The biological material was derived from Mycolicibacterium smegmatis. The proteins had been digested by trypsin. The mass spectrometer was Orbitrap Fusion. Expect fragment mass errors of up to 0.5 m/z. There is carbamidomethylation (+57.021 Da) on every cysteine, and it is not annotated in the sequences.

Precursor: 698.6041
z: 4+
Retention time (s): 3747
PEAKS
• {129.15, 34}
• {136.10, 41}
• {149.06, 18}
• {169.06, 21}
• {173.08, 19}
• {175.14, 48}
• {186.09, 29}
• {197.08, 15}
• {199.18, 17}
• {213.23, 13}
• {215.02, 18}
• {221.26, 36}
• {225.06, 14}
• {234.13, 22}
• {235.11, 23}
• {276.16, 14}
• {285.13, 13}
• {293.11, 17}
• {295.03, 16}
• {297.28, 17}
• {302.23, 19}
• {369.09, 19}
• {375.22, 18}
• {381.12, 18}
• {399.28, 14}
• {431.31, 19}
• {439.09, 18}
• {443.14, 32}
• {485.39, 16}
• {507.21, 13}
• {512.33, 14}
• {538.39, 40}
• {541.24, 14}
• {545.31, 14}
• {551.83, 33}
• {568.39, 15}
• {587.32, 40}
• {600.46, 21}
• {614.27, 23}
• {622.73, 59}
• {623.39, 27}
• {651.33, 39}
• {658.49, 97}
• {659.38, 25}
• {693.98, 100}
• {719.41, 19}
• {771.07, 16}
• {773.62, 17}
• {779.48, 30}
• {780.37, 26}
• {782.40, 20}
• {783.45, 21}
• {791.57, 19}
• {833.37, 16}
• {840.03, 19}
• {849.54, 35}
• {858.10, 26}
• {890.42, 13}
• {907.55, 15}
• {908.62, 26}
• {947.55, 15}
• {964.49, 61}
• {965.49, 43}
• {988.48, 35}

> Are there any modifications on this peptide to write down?
No, nothing to report.

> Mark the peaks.
| m/z | ion |
|---|---|
| 175.14 | y1 +R |
| 276.16 | y2 +T |
| 375.22 | y3 +V |
| 538.39 | y4 +Y |
| 651.33 | y5 +I |
| 779.48 | y6 +Q |
| 907.55 | y7 +Q |
| 964.49 | y8 +G |
| 782.40 | y23^3+ |
| 285.13 | b2 +QR |
| 551.83 | b9^2+ |
| 587.32 | b10^2+ +A |
| 622.73 | b11^2+ +A |
| 658.49 | b12^2+ +A |
| 693.98 | b13^2+ +A |
| 771.07 | b15^2+ +PG |
| 858.10 | b17^2+ +SS |
| 545.31 | b4-H2O |
| 947.55 | y8-NH3 or b8-H2O |
| 136.10 | imm Y |

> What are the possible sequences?
QRYDSLMAHAAAAPGSSLGQQIYVTR (99%)